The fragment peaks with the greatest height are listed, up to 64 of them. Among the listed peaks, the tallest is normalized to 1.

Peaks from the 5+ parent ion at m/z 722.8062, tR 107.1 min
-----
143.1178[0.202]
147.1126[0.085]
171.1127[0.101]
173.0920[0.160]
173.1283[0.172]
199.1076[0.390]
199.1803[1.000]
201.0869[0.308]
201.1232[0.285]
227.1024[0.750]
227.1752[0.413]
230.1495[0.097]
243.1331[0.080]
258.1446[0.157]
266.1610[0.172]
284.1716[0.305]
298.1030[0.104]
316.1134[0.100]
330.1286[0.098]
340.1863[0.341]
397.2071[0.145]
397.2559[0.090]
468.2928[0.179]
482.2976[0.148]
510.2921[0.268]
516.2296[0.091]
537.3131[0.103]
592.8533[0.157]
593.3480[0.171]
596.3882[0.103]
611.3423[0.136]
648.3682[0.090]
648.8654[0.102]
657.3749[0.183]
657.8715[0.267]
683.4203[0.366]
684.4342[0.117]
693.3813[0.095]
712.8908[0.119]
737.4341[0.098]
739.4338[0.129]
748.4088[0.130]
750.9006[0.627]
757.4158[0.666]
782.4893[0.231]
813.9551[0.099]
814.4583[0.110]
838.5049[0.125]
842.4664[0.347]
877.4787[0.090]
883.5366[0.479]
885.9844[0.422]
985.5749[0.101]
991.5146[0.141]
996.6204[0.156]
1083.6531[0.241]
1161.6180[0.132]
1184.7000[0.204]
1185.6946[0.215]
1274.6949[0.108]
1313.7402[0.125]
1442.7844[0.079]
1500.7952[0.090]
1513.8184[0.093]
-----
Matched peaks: y_1 147.1126; y_2 284.1716; y_3 397.2559; y_4 468.2928; y_5 596.3882; y_6 683.4203; y_7 782.4893; y_8 883.5366; y_9 996.6204; y_10 1083.6531; y_11 1184.7000; y_11(2+) 592.8533; y_12 1313.7402; y_12(2+) 657.3749; y_13 1442.7844; y_14 1513.8184; y_14(2+) 757.4158; y_15(2+) 813.9551; y_16(2+) 842.4664; y_17(2+) 885.9844; b_2 227.1752; y_2-H2O 266.1610; y_12-H2O(2+) 648.3682; y_12-NH3(2+) 648.8654; y_13-H2O(2+) 712.8908; y_14-H2O(2+) 748.4088; y_17-NH3(2+) 877.4787; a_2 199.1803; internal LG-CO 143.1178; internal LG 171.1127; internal EA-CO 173.0920; internal SL-CO 173.1283; internal PE-CO 199.1076; internal EA 201.0869; internal SL 201.1232; internal PE 227.1024; internal TK 230.1495; internal EL 243.1331; internal LSG 258.1446; internal EAD-H2O 298.1030; internal EAD 316.1134; internal AEE 330.1286; internal LPE 340.1863; internal PELG 397.2071; internal PELGI 510.2921; internal PELGIT 611.3423; y_12(2+) 13C 657.8715; y_15(2+) 13C 814.4583; y_11 13C 1185.6946
Best candidate: ILPELGITKVFSLEADLSGIAEETSLTVSKALHK
Certainty: 99%
Close rivals: n/a
Formula: C163H273N39O52
Theoretical neutral mass: 3608.9917 Da
Error: +0.8 ppm
Intensity explained: 83%
Bond coverage: 18 of 33
Source protein: Serpin family A member 1 (SERPINA1, F7CYP1)
Taxon: Equus caballus
Order not shown by the fragments: P3-L17

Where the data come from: The sample comes from Equus caballus. Digestion enzyme: trypsin. MS/MS fragmentation: HCD.